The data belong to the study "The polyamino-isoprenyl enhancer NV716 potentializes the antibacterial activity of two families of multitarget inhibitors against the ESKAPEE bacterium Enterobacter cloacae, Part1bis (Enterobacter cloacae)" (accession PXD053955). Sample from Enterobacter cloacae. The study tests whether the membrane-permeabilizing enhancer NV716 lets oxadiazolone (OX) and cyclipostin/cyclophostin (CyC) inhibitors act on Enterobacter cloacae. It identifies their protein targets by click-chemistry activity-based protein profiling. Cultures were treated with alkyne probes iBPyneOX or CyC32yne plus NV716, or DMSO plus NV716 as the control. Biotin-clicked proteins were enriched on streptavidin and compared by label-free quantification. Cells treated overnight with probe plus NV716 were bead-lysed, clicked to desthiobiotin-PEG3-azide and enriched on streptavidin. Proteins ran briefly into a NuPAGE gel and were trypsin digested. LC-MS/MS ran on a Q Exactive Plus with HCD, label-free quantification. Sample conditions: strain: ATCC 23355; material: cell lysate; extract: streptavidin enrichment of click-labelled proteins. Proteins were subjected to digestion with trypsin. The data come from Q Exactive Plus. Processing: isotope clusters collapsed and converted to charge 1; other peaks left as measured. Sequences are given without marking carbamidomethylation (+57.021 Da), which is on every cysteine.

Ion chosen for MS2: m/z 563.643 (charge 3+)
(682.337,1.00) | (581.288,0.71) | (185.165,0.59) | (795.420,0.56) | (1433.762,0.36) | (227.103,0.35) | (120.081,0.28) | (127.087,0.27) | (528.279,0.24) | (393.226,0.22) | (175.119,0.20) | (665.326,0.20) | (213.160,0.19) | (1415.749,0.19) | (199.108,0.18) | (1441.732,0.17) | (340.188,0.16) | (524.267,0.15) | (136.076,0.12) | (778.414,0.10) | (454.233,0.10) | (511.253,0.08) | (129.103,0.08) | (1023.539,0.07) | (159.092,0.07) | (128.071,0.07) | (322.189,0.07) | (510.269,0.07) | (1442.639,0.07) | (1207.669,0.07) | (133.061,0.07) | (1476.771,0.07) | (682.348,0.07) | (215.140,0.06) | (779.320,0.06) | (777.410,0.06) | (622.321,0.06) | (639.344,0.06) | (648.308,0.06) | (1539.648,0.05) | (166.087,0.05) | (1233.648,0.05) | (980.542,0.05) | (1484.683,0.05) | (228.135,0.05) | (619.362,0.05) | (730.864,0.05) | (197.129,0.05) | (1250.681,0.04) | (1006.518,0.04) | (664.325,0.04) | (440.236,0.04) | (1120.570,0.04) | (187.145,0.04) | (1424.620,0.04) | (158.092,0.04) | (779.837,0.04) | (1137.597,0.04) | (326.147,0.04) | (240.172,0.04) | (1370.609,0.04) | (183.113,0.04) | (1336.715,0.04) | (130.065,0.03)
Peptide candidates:
1) VLPELNGK[+43.0058]LTGMAFR - highly likely, 90%
PTMs: carbamylation on K8; Elemental formula: C75H125N21O21S; Monoisotopic mass: 1687.9080 Da; Intensity explained: 64%; Backbone bonds with an ion: 11 of 14; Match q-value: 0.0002; Observed mass: 1687.907 Da; Order taken from the database: V1-L2, P3-E4, G7-K8
Matched peaks:
175.119: y1
322.189: y2
393.226: y3
524.267: y4
581.288: y5
682.337: y6
795.420: y7
1023.539: y9
1137.597: y10
1250.681: y11
1476.771: y13
213.160: b2
158.092: y1-NH3
664.325: y6-H2O
777.410: y7-H2O
1006.518: y9-NH3
1120.570: y10-NH3
1233.648: y11-NH3
185.165: a2
187.145: LT-CO internal
197.129: LT-H2O internal
199.108: PE-CO internal
215.140: LT internal
227.103: PE internal
228.135: LN internal
340.188: LPE internal
454.233: PELN internal
511.253: PELNG internal
120.081: imm(F)